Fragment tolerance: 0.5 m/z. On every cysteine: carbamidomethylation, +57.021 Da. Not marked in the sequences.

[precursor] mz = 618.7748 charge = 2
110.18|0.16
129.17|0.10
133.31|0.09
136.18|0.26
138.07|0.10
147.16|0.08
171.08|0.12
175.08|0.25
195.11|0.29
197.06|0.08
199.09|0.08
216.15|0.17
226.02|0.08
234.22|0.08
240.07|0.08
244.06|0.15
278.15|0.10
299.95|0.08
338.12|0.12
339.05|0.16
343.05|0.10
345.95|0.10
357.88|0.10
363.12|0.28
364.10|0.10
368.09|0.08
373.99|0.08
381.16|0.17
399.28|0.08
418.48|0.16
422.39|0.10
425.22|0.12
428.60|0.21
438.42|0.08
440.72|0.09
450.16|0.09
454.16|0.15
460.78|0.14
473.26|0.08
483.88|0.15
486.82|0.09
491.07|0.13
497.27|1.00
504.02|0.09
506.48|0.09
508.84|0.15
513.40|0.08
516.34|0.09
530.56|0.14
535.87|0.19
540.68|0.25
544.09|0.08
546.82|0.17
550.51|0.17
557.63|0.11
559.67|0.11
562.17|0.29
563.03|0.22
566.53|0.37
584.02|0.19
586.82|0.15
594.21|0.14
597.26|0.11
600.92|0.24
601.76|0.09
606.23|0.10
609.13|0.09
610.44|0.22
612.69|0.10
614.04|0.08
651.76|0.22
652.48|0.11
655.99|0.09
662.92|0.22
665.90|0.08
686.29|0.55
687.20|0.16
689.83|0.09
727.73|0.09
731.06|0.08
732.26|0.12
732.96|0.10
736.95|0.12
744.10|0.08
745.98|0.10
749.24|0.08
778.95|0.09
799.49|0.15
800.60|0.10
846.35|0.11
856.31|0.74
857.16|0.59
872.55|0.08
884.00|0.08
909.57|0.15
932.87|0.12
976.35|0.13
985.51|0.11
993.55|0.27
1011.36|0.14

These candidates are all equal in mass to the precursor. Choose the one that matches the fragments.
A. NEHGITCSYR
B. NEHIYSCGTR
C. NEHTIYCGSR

NEHGITCSYR, listed as A. Counting the matched b and y ions gives 15 for A, 9 for B and 8 for C.

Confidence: 0.99
Marked peaks: y8^2 497.27; y7 856.31; y5 686.29; b3-H2O 363.12; y8 993.55; Imm-Y 136.18; y1 175.08; b3 381.16; a2 216.15; Imm-H 110.18; y5 M+1 687.20; b2 244.06; y6 799.49; y3 425.22; y2 338.12; b2-H2O 226.02